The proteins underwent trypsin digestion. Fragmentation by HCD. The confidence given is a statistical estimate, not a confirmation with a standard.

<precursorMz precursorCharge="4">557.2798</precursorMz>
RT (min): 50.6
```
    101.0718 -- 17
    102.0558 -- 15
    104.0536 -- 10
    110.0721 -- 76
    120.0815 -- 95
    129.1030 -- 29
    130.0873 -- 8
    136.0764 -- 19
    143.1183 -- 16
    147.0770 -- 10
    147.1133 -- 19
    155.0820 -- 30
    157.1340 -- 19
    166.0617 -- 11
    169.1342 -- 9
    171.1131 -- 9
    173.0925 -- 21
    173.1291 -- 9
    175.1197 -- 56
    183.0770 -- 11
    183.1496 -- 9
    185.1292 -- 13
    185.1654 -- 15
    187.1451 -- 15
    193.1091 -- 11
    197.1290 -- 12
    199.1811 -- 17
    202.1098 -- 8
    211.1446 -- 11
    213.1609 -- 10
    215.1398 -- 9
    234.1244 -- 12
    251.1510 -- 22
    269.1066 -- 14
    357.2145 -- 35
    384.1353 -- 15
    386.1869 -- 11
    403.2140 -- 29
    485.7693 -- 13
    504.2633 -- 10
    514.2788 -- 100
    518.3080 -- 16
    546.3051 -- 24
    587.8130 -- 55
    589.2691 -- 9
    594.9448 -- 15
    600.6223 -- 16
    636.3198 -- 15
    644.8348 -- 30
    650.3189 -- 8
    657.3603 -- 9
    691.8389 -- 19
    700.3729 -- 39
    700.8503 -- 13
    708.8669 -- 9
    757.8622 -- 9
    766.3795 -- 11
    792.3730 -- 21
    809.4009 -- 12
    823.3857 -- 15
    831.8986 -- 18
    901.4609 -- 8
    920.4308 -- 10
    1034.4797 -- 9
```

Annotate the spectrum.
175.12 (y1 +R), 403.21 (y3 +PM), 202.11 (y3++), 504.26 (y4 +T), 485.77 (y8++), 514.28 (y9++ +G), 587.81 (y10++ +F), 644.83 (y11++ +N), 708.87 (y12++ +Q), 766.38 (y13++ +D), 831.90 (y14++ +M), 600.62 (y15+++ +H), 386.19 (y3-NH3), 636.32 (y11-NH3++), 757.86 (y13-NH3++), 823.39 (y14-NH3++), 183.08 (b2-H2O), 546.31 (b5-H2O), 792.37 (b7-H2O), 920.43 (b8-H2O), 1034.48 (b9-H2O), 102.06 (a1), 173.09 (a2), 157.13 (internal AL-CO), 169.13 (internal PV-CO), 185.13 (internal AL), 197.13 (internal PV), 251.15 (internal IH), 269.11 (internal HM), 384.14 (internal HMD), 101.07 (Q immonium), 104.05 (M immonium), 110.07 (H immonium), 120.08 (F immonium)

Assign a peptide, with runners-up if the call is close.
- EALIHMDQNFGNRPVTPMR [confident]

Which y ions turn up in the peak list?
y1, y3, y4, y8, y9, y10, y11, y12, y13, y14 and y15.

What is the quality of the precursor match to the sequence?
Theoretical m/z = 557.2781, thus error = +3.0 ppm.